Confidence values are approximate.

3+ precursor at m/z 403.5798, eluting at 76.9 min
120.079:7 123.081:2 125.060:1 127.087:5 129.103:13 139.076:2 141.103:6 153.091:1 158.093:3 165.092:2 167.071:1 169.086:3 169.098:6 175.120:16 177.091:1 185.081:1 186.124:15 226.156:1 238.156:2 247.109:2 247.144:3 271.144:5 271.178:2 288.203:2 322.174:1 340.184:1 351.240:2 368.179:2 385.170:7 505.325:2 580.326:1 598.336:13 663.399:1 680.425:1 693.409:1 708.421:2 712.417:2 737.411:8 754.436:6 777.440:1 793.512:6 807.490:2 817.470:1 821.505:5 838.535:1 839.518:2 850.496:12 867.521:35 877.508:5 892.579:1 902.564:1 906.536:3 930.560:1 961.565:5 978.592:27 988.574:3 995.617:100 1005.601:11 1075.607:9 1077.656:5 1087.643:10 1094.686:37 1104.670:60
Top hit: NVKLRYFLR (0.99)
Precursor mass error: -1.1 ppm | Intensity explained: 58% | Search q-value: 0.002 | Measured neutral mass: 1207.718 Da
Annotation: y7 at 995.617, y8 at 1094.686, y6 at 867.521, y7-NH3 at 978.592, y1 at 175.120, a2 at 186.124, y4 at 598.336, y6-NH3 at 850.496, y5-NH3 at 737.411, imm(F) at 120.079, y5 at 754.436, y8-NH3 at 1077.656, y1-NH3 at 158.093, y2 at 288.203, y2-NH3 at 271.178, y4-H2O at 580.326

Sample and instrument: Species sampled: Homo sapiens. The sample: material: lung tumor tissue; clinical group: non-small cell lung carcinoma; extract: MHC class I immunoprecipitation (W6/32), eluted peptides. The peptides were not produced by a protease digestion step. Instrument for these spectra: orbitrap.